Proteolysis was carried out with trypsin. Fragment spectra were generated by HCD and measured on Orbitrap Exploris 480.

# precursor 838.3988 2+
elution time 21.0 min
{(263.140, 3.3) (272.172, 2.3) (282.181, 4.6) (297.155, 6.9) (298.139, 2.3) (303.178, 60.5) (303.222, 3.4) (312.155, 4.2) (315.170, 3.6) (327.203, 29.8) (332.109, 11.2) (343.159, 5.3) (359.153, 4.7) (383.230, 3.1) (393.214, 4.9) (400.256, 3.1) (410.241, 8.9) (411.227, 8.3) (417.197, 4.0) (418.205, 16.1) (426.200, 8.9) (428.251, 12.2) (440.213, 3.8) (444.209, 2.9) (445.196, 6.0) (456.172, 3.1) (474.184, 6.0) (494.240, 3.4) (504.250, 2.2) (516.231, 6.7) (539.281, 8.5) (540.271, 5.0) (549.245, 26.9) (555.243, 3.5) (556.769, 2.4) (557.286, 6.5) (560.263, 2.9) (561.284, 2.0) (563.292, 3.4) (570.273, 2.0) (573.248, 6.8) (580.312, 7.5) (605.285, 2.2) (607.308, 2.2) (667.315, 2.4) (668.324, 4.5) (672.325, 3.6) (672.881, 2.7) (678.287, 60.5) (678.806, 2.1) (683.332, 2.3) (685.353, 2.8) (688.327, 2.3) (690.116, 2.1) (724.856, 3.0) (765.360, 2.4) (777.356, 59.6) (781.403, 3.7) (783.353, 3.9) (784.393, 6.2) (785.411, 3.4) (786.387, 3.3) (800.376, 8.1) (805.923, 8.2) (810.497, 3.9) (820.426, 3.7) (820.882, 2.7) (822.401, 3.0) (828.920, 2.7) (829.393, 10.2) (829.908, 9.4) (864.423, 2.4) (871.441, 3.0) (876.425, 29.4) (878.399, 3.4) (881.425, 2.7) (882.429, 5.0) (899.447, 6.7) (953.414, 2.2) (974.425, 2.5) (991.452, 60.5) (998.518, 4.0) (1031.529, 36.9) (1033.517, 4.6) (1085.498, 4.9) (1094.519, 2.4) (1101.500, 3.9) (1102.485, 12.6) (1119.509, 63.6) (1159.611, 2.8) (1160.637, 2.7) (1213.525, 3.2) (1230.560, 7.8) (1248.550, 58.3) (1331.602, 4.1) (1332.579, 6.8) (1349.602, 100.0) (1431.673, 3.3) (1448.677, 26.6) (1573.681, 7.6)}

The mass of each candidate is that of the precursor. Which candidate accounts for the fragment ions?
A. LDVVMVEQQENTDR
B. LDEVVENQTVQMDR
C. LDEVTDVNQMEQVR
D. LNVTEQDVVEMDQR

The answer is D. b and y ions matched in the spectrum: 0 for A, 3 for B, 0 for C and 18 for D.

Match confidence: 99%
Peak assignments: 303.18 y2, 327.20 b3, 343.16 internal-QDV, 359.15 internal-TEQ, 400.26 a4, 410.24 b4-H2O, 411.23 b4-NH3, 418.21 y3, 428.25 b4, 444.21 internal-NVTE, 474.18 internal-TEQD, 539.28 b5-H2O, 540.27 b5-NH3, 549.25 y4, 560.26 y9 2+, 668.32 b6-NH3, 678.29 y5, 685.35 b6, 777.36 y6, 783.35 b7-NH3, 800.38 b7, 829.39 precursor-H2O 2+, 876.43 y7, 882.43 b8-NH3, 899.45 b8, 974.43 y8-NH3, 991.45 y8, 998.52 b9, 1101.50 y9-H2O, 1102.49 y9-NH3, 1119.51 y9, 1248.55 y10, 1331.60 y11-H2O, 1332.58 y11-NH3, 1349.60 y11, 1448.68 y12